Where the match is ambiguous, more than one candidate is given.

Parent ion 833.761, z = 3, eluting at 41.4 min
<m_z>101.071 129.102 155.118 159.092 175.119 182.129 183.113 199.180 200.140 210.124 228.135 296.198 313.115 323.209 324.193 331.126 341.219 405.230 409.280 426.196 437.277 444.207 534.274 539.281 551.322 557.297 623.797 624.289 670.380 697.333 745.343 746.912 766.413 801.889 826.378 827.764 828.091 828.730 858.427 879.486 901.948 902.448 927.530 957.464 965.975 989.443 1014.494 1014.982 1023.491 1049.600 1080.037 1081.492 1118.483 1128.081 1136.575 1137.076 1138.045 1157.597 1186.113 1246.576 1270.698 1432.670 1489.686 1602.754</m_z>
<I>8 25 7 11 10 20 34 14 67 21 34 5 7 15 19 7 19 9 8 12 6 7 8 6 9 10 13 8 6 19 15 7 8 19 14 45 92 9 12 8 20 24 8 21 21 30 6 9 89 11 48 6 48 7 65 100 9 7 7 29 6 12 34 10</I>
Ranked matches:
#1 QVLIDQSLLGWKEYEYEVMR | near certain
PTMs: none
Monoisotopic mass: 2498.2515 Da
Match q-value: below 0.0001
Protein match: Carbamoyl phosphate synthase large chain (carB, Q6LYH8)
Position in protein: 202-221
Annotation: 101.07: a1, 159.09: immonium W, 175.12: y1, 200.14: a2, 210.12: b2-H2O, 228.14: b2, 313.12: internal DQS-H2O, 323.21: b3-H2O, 324.19: b3-NH3, 331.13: internal DQS, 341.22: b3, 405.23: y3, 437.28: b4-NH3, 444.21: internal IDQS, 534.27: y4, 551.32: b5-H2O, 623.80: y9²⁺, 697.33: y5, 745.34: y11²⁺, 746.91: b13-H2O²⁺, 766.41: b7-H2O, 801.89: y12²⁺, 826.38: y6, 827.76: prec-H2O³⁺, 828.09: prec-NH3³⁺, 858.43: y13²⁺, 879.49: b8-H2O, 901.95: y14²⁺, 902.45: y14²⁺ isotope, 957.46: y15-NH3²⁺, 965.98: y15²⁺, 989.44: y7, 1014.49: y16-H2O²⁺, 1014.98: y16-NH3²⁺, 1023.49: y16²⁺, 1049.60: b10-H2O, 1080.04: y17²⁺, 1118.48: y8, 1136.58: y18²⁺, 1137.08: y18²⁺ isotope, 1186.11: y19²⁺, 1246.58: y9, 1432.67: y10, 1489.69: y11, 1602.75: y12

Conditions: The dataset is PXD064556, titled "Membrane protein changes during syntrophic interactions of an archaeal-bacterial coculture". The study's record names Nitratidesulfovibrio vulgaris str. Hildenborough and Methanococcus maripaludis S2. Sample details: treatment: monoculture; material: whole cells; medium: CCMA medium, anaerobic, 37 °C; time: stationary phase. Digestion: trypsin. Acquisition: HCD on Orbitrap Exploris 480.